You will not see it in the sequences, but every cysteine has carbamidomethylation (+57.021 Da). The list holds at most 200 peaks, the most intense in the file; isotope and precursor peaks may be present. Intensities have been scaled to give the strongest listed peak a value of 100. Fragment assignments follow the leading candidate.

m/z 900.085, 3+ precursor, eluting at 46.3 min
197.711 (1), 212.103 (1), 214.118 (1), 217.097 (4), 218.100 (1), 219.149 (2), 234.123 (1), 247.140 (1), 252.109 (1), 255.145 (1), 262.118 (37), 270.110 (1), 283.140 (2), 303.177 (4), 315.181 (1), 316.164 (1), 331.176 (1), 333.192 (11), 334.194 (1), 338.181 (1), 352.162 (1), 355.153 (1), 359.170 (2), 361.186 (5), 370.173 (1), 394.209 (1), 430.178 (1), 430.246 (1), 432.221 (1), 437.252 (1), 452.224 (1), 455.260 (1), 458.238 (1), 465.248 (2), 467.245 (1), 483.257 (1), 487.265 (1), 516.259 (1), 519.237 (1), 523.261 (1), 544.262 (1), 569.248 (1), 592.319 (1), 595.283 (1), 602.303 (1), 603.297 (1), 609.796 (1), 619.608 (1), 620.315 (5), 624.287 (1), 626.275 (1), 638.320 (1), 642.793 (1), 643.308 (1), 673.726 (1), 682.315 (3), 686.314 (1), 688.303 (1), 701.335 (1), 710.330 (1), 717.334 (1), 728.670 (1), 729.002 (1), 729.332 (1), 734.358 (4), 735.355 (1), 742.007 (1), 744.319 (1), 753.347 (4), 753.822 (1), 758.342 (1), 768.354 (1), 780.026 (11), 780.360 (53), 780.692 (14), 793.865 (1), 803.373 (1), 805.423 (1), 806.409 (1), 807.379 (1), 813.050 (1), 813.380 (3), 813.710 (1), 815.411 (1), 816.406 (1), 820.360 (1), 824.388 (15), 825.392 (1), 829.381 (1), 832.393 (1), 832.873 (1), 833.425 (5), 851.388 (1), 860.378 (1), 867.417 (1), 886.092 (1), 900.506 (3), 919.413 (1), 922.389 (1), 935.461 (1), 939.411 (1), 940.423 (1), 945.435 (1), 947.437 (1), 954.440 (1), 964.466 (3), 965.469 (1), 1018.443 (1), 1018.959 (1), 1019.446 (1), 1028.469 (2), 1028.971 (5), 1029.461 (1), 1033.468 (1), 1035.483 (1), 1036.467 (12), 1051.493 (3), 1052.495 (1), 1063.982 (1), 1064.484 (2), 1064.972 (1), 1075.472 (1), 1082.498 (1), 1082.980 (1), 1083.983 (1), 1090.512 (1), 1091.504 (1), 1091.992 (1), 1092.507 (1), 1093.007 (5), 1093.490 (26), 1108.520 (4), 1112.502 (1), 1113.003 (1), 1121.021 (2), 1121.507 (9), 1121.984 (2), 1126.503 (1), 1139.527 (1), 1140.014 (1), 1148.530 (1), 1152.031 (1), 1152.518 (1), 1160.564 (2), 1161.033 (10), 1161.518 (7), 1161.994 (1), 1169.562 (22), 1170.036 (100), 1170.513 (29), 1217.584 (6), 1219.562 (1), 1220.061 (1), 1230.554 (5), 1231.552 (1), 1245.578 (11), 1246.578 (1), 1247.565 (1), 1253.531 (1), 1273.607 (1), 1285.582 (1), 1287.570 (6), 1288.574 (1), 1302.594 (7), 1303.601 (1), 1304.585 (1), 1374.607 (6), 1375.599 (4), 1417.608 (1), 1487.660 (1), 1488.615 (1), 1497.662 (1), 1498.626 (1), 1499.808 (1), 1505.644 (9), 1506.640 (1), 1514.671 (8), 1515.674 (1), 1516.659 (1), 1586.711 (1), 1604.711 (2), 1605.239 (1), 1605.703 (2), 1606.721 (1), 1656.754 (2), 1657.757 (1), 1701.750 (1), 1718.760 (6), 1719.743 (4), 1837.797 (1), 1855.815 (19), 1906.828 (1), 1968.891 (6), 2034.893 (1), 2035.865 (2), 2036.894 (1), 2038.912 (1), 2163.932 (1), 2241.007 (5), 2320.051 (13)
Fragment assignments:
  212.10 int(PGG)
  234.12 a3
  252.11 int(GHG)
  262.12 b3
  270.11 int(GPD)
  283.14 int(PGGA)
  303.18 y3
  333.19 a4
  334.19 a4 M+1
  338.18 int(SLH)
  361.19 b4
  370.17 int(PGGAS)
  430.25 a5
  432.22 y4
  452.22 int(SLHN)
  458.24 b5
  483.26 int(PGGASL)
  595.28 y5
  682.32 y6
  744.32 y15-H2O²⁺
  753.35 y7
  813.05 y25³⁺
  824.39 y8
  825.39 y8 M+1
  919.41 y18-H2O²⁺
  922.39 y9-NH3
  939.41 y9
  1028.47 y20²⁺
  1036.47 y10
  1063.98 y21²⁺
  1075.47 y11-H2O
  1093.49 y11
  1112.50 y23-NH3²⁺
  1113.00 y23-NH3²⁺ M+1
  1230.55 y12
  1231.55 y12 M+1
  1287.57 y13
  1288.57 y13 M+1
  1374.61 y14
  1375.60 y14 M+1
  1488.62 y15-NH3
  1505.64 y15
  1506.64 y15 M+1
  1586.71 y16-H2O
  1604.71 y16
  1605.70 y16 M+1
  1718.76 y17
  1837.80 y18-H2O
  1855.82 y18
  1968.89 y19
  2038.91 y20-NH3
  2241.01 y23
  2320.05 y24-H2O
Sequence: GGFVPGGASLHNVMSGHGPDAASYEGAR (high, 99%)
Mods: none | Calculated monoisotopic mass: 2697.2354 Da | Intensity explained: 35% | Protein match: homogentisate 1,2-dioxygenase (SMACR_00712, A0A8S8ZWT7) | Position in protein: 374-401 | Species: Sordaria macrospora

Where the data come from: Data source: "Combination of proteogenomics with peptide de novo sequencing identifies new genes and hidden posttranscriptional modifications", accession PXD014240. The sample was sourced from Sordaria macrospora. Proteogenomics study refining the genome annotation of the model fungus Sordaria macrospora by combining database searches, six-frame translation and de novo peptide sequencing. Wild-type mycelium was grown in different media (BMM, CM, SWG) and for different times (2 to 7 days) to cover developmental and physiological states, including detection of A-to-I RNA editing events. Conditions of this sample: strain: R19027 (wild type); genotype: wild type; genome: PRJNA391581; material: mycelium; time: 7 days; medium: BMM liquid medium; method: trypsin digestion, pH 8. Cleavage enzyme: trypsin.